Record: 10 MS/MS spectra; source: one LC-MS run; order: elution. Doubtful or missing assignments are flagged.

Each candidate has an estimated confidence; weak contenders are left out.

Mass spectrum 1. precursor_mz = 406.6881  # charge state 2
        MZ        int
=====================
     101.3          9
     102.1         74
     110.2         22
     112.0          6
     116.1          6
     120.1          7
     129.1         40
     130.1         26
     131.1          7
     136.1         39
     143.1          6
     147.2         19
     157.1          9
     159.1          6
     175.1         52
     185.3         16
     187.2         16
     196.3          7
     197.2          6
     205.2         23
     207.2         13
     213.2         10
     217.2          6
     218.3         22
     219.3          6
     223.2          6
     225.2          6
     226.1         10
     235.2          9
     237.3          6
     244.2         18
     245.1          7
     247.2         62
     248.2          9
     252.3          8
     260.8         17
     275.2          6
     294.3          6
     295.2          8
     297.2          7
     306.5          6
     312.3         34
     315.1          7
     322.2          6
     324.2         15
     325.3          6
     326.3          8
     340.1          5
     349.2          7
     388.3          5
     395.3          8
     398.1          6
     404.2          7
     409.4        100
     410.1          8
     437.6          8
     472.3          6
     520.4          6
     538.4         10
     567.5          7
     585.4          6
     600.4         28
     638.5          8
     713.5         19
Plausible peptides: unassigned

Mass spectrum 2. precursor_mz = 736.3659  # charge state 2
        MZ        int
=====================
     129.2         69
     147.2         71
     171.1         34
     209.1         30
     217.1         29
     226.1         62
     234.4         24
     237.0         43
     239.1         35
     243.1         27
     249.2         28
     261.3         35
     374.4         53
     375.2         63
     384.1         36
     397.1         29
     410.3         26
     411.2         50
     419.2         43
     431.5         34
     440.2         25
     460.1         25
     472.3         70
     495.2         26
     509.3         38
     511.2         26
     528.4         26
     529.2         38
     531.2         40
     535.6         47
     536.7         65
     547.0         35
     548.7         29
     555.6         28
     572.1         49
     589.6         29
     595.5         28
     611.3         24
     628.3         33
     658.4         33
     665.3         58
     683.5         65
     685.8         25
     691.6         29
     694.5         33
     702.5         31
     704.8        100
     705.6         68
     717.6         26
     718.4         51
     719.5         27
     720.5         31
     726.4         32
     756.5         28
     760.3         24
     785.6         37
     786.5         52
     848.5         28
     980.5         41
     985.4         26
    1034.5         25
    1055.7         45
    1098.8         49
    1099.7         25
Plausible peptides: {"TDM(+15.99)QGHVAELLNK": 0.80, "another sequence or form": 0.20}
Ion assignments: {"y1": 147.2, "y1-H2O": 129.2, "y3": 374.4, "y7": 786.5, "b10": 1098.8, "y9": 980.5, "b7": 785.6, "y2": 261.3, "y11 2+": 628.3, "b2": 217.1, "y2-H2O": 243.1, "b9": 985.4, "b10 isotope": 1099.7}

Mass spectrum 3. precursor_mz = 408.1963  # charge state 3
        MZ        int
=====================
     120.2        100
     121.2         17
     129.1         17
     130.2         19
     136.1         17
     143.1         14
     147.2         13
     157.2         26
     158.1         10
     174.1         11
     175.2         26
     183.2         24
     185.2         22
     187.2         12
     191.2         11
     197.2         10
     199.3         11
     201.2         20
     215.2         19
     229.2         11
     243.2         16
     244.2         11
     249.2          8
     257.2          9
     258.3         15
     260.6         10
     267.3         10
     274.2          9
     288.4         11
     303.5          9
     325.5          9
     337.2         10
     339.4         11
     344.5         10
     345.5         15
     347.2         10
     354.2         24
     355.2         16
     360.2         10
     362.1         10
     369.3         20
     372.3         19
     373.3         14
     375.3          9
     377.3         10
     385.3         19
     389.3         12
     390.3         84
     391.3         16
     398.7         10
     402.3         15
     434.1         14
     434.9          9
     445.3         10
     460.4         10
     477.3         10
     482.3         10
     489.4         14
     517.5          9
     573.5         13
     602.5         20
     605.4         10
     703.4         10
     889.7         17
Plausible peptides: {"GSPC(+57.02)ARGFGGTR": 0.45, "another sequence or form": 0.55}
Ion assignments: {"imm(F)": 120.2, "y4": 390.3, "y1-H2O": 157.2, "y1": 175.2, "y4-H2O": 372.3, "y4 isotope": 391.3, "y2-H2O": 258.3}

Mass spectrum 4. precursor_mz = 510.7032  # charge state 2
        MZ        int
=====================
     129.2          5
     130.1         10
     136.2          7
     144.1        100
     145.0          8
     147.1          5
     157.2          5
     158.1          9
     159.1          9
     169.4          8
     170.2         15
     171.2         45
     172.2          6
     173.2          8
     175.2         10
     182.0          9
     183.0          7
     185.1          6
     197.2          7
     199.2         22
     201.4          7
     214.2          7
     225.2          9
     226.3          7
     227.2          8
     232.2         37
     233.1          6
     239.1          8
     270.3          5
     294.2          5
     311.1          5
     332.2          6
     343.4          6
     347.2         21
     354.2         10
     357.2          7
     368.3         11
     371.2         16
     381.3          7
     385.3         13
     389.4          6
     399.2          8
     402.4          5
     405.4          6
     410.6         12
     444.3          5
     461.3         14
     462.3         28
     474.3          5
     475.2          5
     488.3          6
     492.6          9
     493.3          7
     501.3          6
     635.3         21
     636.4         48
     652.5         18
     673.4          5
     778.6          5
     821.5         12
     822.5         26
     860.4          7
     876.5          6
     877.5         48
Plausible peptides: no peptide assigned

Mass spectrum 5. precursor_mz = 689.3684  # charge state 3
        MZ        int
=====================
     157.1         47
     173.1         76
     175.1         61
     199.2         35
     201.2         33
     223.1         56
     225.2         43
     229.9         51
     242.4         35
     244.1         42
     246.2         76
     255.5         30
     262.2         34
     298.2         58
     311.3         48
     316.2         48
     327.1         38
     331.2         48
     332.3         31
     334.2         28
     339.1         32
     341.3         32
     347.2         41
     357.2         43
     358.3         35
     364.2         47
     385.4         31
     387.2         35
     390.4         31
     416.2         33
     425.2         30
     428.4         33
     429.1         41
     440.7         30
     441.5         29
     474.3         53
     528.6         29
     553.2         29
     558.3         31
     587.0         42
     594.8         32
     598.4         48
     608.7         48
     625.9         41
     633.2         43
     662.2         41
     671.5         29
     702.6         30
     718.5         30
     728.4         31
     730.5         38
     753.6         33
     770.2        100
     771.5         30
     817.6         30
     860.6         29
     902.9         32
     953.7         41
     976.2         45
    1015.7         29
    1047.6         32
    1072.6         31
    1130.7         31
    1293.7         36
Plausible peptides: none found

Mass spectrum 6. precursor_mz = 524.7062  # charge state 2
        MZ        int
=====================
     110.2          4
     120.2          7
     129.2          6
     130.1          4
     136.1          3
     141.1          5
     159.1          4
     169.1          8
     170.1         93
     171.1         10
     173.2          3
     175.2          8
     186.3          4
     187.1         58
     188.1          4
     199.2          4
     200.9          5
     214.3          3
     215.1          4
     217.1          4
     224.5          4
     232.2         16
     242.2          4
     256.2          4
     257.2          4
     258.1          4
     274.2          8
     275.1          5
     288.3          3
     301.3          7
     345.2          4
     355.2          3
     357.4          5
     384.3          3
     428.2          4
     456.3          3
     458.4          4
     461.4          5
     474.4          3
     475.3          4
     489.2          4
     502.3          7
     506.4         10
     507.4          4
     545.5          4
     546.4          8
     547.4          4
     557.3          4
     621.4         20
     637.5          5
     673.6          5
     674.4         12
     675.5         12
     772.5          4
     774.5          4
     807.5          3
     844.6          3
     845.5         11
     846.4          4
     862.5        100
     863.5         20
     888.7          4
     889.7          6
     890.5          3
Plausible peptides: no peptide assigned

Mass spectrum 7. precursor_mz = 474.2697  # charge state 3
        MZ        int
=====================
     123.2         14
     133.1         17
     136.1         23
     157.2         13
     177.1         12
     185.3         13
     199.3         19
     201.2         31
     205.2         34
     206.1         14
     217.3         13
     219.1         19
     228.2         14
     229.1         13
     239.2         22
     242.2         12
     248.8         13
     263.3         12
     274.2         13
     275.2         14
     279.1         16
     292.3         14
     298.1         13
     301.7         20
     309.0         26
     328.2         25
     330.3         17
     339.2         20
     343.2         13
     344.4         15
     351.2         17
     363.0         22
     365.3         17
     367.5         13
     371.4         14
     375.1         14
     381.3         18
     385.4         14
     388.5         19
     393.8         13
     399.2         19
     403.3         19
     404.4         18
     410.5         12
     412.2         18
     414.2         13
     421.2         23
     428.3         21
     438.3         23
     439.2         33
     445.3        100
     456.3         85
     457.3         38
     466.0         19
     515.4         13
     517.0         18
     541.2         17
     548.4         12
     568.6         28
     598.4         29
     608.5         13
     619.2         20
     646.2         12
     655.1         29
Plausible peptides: none found

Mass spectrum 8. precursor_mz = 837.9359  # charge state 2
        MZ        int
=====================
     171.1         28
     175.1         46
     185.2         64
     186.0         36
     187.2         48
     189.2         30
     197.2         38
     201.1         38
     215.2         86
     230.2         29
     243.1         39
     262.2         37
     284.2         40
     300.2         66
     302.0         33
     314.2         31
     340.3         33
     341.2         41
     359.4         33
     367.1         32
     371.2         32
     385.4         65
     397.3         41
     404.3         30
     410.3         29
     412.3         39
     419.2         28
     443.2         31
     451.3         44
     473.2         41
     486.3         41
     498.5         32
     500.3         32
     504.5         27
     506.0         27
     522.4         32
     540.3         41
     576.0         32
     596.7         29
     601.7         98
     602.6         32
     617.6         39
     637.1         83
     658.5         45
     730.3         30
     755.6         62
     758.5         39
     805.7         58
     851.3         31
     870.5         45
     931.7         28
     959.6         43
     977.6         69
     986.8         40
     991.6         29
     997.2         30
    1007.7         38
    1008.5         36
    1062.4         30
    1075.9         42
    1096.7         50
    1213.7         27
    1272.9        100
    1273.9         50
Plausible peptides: unassigned

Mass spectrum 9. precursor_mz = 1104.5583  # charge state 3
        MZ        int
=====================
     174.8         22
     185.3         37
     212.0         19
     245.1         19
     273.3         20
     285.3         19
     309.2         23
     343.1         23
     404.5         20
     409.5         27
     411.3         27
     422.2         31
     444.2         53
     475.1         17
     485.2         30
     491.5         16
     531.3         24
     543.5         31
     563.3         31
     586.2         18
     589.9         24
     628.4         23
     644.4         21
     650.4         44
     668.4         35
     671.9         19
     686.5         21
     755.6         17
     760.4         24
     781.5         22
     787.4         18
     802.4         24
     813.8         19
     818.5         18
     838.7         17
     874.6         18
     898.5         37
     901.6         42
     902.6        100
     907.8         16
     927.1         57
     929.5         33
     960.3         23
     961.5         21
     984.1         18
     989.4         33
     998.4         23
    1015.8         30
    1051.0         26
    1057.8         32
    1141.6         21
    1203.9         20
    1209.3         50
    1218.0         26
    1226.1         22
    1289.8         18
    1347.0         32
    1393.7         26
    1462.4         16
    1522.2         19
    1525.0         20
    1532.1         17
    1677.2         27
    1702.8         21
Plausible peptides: no reliable match

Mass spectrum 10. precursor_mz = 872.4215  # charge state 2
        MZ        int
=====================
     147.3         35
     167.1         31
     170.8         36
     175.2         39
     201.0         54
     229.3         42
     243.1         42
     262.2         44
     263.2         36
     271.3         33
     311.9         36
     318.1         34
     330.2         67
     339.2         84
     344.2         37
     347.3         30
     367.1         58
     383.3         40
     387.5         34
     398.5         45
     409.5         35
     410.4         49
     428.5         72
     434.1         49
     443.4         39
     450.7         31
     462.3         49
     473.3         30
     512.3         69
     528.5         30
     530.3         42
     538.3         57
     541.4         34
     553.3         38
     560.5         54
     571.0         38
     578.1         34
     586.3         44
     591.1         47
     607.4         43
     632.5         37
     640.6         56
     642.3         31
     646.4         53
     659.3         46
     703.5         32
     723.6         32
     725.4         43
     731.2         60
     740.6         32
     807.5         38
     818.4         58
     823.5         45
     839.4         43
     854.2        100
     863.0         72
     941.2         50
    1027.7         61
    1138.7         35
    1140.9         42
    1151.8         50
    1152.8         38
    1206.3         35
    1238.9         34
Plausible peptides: none found

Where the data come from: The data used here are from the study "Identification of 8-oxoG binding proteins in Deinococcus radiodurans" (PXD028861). Sample from Deinococcus radiodurans R1 = ATCC 13939 = DSM 20539. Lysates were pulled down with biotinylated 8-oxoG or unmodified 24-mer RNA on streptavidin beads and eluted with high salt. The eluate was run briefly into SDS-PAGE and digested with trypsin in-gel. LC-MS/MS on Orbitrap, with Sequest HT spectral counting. Conditions of this sample: strain: R1 (ATCC 13939); material: whole-cell lysate; genotype: wild type; treatment: 8-oxoG-modified RNA bait; medium: TGY; time: harvested at OD600 0.8; extract: RNA affinity pull-down eluate. The proteins had been digested by trypsin. The method of fragmentation was HCD. Fragments were measured at unit resolution, so match them within 0.5 m/z.